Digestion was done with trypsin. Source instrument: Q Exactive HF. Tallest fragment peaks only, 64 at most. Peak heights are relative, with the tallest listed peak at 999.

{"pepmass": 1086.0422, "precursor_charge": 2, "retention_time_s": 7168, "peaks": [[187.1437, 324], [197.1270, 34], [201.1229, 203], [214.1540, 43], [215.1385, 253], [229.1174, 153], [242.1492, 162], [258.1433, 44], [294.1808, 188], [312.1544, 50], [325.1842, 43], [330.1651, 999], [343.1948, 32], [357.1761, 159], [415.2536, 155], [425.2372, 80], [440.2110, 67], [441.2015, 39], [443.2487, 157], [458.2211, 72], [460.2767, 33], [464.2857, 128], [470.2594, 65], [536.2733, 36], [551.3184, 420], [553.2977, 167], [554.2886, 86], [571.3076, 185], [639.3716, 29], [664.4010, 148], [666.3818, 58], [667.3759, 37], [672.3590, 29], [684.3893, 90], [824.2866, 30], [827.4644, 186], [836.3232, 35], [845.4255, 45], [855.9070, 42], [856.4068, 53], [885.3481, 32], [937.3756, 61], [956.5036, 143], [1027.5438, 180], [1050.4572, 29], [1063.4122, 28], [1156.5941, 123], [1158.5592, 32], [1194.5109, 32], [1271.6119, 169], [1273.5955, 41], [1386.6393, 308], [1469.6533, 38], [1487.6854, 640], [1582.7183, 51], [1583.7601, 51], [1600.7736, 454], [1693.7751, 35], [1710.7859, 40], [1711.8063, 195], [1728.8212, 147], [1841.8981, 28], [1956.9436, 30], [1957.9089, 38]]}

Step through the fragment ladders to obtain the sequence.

The precursor ion (m/z 1086.0422, charge 2+) has a neutral mass of 2170.070 Da.

Stepping through the y ions from the C-terminus, beginning from water plus a proton (19.018):
y2 294.1808: +275.1630 = possibly F + K (order not shown)
y4 464.2857: +170.1049 = possibly A + V, or G + L/I (order not shown)
y5 551.3184: +87.0327 = S
y6 664.4010: +113.0826 = L/I
y7 827.4644: +163.0634 = Y
y8 956.5036: +129.0392 = E
y9 1027.5438: +71.0402 = A
y10 1156.5941: +129.0503 = E
y11 1271.6119: +115.0178 = D
y12 1386.6393: +115.0274 = D
y13 1487.6854: +101.0461 = T
y14 1600.7736: +113.0882 = L/I
y15 1728.8212: +128.0476 = Q
y16 1841.8981: +113.0769 = L/I
y17 1956.9436: +115.0455 = D
Taking the last y ion from MH+ leaves 214.13 = possibly L/I + T (order not shown)

From the N-terminus, the b series, with one proton (1.007) as its origin:
b2 215.1385: +214.1312 = possibly L/I + T (order not shown)
b3 330.1651: +115.0266 = D
b4 443.2487: +113.0836 = L/I
b5 571.3076: +128.0589 = Q
b6 684.3893: +113.0817 = L/I

These singly charged ions give only part of the sequence: <214.1312>DLQLTDDEAEYLS<170.1049><275.1630>. Each L may be isoleucine.

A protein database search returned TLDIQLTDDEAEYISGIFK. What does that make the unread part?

Gap 214.1312 -> TL (214.132)
Gap 170.1049 -> GI (170.106)
Gap 275.1630 -> FK (275.163)
The whole peptide comes to 2170.068 Da, against 2170.070 measured.

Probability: 0.99
Peak identities: 294.1808 [y2] | 464.2857 [y4] | 551.3184 [y5] | 664.4010 [y6] | 827.4644 [y7] | 956.5036 [y8] | 1027.5438 [y9] | 1156.5941 [y10] | 1271.6119 [y11] | 1386.6393 [y12] | 1487.6854 [y13] | 1600.7736 [y14] | 1728.8212 [y15] | 1841.8981 [y16] | 1956.9436 [y17] | 215.1385 [b2] | 330.1651 [b3] | 443.2487 [b4] | 571.3076 [b5] | 684.3893 [b6] | 1711.8063 [y15-NH3] | 855.9070 [y15-H2O 2+] | 856.4068 [y15-NH3 2+] | 197.1270 [b2-H2O] | 312.1544 [b3-H2O] | 425.2372 [b4-H2O] | 553.2977 [b5-H2O] | 666.3818 [b6-H2O] | 187.1437 [a2] | 415.2536 [a4] | 201.1229 [int(IS)] | 214.1540 [int(IQ-CO)] | 229.1174 [int(LD)] | 242.1492 [int(IQ)] | 258.1433 [int(ISG)] | 325.1842 [int(QLT-H2O)] | 343.1948 [int(QLT)] | 357.1761 [int(DIQ)] | 458.2211 [int(QLTD)] | 470.2594 [int(LDIQ)]